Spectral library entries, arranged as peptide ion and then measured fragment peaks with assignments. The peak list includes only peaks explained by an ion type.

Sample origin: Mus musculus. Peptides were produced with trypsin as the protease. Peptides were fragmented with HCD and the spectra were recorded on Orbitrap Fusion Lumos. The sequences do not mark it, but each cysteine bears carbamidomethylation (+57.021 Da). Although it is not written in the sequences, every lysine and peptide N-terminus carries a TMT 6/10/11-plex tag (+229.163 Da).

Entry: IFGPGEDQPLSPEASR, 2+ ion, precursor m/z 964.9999
120.081 : 61 = immonium F
158.092 : 74 = y1-NH3
175.119 : 172 = y1
227.102 : 70 = internal-PE
230.170 : 999 = intact tag
298.139 : 71 = internal-PEA
315.259 : 336 = a1
333.188 : 102 = y3
343.255 : 435 = b1
399.151 : 63 = internal-PGED
490.323 : 265 = b2
542.258 : 109 = y5-NH3
547.345 : 199 = b3
559.285 : 152 = y5
646.316 : 92 = y6
759.404 : 48 = y7
856.453 : 241 = y8
945.489 : 352 = b7
967.485 : 177 = y9-NH3
984.513 : 619 = y9
1045.553 : 54 = a8
1073.550 : 203 = b8
1099.540 : 101 = y10
1283.688 : 52 = b10
1285.602 : 63 = y12
1382.657 : 214 = y13
1421.672 : 56 = y14-H2O
1439.679 : 295 = y14
1586.746 : 473 = y15
Match probability: 99%